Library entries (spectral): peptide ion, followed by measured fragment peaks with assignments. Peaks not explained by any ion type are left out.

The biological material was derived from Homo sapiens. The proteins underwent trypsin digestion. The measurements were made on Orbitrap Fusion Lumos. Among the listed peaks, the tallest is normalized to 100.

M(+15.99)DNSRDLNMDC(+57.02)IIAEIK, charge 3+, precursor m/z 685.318
* 129.102 <31> y1-H2O
* 133.043 <27> imm C(cam)
* 147.113 <43> y1
* 260.197 <58> y2
* 263.070 <28> b2
* 368.140 <26> b6^2+
* 389.239 <22> y3
* 460.276 <68> y4
* 481.703 <35> b8^2+
* 573.360 <100> y5
* 735.275 <24> b6
* 846.476 <61> y7
* 848.356 <41> b7
* 961.501 <78> y8
* 962.398 <36> b8
* 1092.540 <26> y9
Certainty: 99%

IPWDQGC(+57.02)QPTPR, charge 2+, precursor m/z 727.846
* 159.092 <10> imm W
* 175.119 <3> y1
* 183.149 <11> a2
* 211.144 <12> b2
* 255.145 <2> y2-NH3
* 256.144 <14> internal PW-CO
* 272.171 <10> y2
* 284.139 <18> internal PW
* 302.114 <2> internal WD
* 373.219 <2> y3
* 397.223 <3> b3
* 399.166 <14> internal PWD
* 452.261 <2> y4-H2O
* 470.272 <21> y4
* 512.250 <5> b4
* 527.225 <5> internal PWDQ
* 598.331 <6> y5
* 614.264 <7> y10-NH3^2+
* 622.777 <5> y10^2+
* 640.310 <2> b5
* 662.298 <4> y11-H2O^2+
* 662.794 <8> y11-NH3^2+
* 671.304 <100> y11^2+
* 718.842 <2> precursor-H2O^2+
* 719.336 <3> precursor-NH3^2+
* 758.361 <7> y6
* 815.383 <27> y7
* 926.415 <5> y8-NH3
* 943.441 <27> y8
* 985.418 <3> b8
* 1041.444 <3> y9-NH3
* 1058.468 <55> y9
* 1244.547 <41> y10
* 1341.600 <8> y11
Certainty: 99%

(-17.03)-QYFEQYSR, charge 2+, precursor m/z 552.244
* 120.081 <100> imm F
* 136.076 <16> imm Y
* 175.119 <15> y1
* 240.097 <7> internal EQ-H2O
* 247.107 <18> a2
* 249.123 <12> internal FE-CO
* 258.108 <4> internal EQ
* 262.151 <27> y2
* 268.132 <3> y4-H2O^2+
* 275.102 <3> b2
* 277.118 <26> internal FE
* 394.176 <5> a3
* 405.176 <4> internal FEQ
* 415.194 <4> y6^2+
* 422.171 <11> b3
* 425.214 <50> y3
* 536.245 <12> y4-NH3
* 664.303 <15> y5-H2O
* 665.290 <9> y5-NH3
* 682.315 <51> y5
* 829.384 <14> y6
Certainty: 99%

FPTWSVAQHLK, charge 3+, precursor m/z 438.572
* 110.071 <43> imm H
* 120.081 <100> imm F
* 129.102 <21> y1-H2O
* 147.113 <16> y1
* 159.091 <19> imm W
* 397.256 <14> y3
* 525.312 <12> y4
* 596.352 <40> y5
* 695.415 <13> y6
* 782.452 <30> y7
Certainty: 99%